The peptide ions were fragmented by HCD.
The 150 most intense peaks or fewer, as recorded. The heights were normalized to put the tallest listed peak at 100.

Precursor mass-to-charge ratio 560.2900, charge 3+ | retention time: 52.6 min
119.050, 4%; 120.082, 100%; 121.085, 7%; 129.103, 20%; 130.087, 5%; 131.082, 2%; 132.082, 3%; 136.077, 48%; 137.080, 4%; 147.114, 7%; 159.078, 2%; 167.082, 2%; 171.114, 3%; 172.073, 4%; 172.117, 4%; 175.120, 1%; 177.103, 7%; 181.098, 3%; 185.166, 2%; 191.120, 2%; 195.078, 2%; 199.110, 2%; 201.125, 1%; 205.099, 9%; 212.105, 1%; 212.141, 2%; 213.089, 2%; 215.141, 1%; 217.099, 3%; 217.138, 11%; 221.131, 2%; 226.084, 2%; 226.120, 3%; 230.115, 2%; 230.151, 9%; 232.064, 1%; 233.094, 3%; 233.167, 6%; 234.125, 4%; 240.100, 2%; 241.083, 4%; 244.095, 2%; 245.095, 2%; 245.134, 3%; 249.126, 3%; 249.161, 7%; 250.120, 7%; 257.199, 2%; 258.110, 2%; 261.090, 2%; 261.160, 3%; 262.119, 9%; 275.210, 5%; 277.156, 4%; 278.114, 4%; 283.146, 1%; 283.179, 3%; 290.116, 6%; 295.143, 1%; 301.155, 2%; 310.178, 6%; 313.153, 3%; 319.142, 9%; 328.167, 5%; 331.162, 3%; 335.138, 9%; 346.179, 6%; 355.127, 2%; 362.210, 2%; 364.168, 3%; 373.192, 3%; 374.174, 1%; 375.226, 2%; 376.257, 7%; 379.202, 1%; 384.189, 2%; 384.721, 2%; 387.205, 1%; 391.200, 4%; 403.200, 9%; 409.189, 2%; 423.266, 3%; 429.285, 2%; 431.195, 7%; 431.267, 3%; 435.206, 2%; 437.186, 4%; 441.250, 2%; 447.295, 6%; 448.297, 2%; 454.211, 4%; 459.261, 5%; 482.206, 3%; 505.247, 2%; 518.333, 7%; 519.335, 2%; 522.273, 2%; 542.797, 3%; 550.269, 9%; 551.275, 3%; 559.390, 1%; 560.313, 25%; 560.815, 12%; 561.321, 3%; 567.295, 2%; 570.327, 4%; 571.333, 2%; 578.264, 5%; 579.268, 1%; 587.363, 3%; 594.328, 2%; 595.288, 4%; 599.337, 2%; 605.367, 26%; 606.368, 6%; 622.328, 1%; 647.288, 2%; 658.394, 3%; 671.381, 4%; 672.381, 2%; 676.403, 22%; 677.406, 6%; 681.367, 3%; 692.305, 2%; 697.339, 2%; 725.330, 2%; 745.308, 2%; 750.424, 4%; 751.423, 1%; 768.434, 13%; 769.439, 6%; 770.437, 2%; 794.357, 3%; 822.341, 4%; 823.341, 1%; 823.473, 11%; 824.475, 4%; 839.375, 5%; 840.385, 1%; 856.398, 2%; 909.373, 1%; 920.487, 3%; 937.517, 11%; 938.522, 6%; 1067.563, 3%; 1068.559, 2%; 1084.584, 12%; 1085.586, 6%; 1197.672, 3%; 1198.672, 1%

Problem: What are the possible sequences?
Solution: FGNYLFNFASAATKK
Est. probability: 90%

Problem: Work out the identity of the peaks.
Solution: 120.082 immonium F | 121.085 immonium F isotope | 129.103 y1-H2O | 130.087 y1-NH3 | 131.082 internal-AS-CO | 136.077 immonium Y | 137.080 immonium Y isotope | 147.114 y1 | 159.078 internal-AS | 172.073 internal-GN | 177.103 a2 | 205.099 b2 | 212.105 internal-ASA-H2O | 212.141 internal-TK-H2O | 230.115 internal-ASA | 230.151 internal-TK | 233.167 internal-LF-CO | 234.125 internal-FN-CO | 249.161 internal-YL-CO | 250.120 internal-NY-CO | 257.199 y2-H2O | 261.160 internal-LF | 262.119 internal-FN | 275.210 y2 | 277.156 internal-YL | 278.114 internal-NY | 301.155 internal-ASAA | 319.142 b3 | 331.162 internal-SAAT | 335.138 internal-GNY | 376.257 y3 | 391.200 internal-NYL | 409.189 internal-FNF | 429.285 y4-H2O | 447.295 y4 | 448.297 y4 isotope | 454.211 a4 | 482.206 b4 | 518.333 y5 | 519.335 y5 isotope | 522.273 internal-LFNF | 542.797 y10++ | 567.295 a5 | 578.264 b5-NH3 | 579.268 b5-NH3 isotope | 595.288 b5 | 599.337 y11++ | 605.367 y6 | 606.368 y6 isotope | 658.394 y7-H2O | 676.403 y7 | 677.406 y7 isotope | 725.330 b6-NH3 | 823.473 y8 | 824.475 y8 isotope | 839.375 b7-NH3 | 840.385 b7-NH3 isotope | 856.398 b7 | 920.487 y9-NH3 | 937.517 y9 | 938.522 y9 isotope | 1067.563 y10-NH3 | 1068.559 y10-NH3 isotope | 1084.584 y10 | 1085.586 y10 isotope | 1197.672 y11 | 1198.672 y11 isotope

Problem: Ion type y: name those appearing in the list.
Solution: y1, y2, y3, y4, y5, y6, y7, y8, y9, y10 and y11.

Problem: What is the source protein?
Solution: Synapse-associated protein 1 (SYAP1, Q96A49), residues 57 to 71.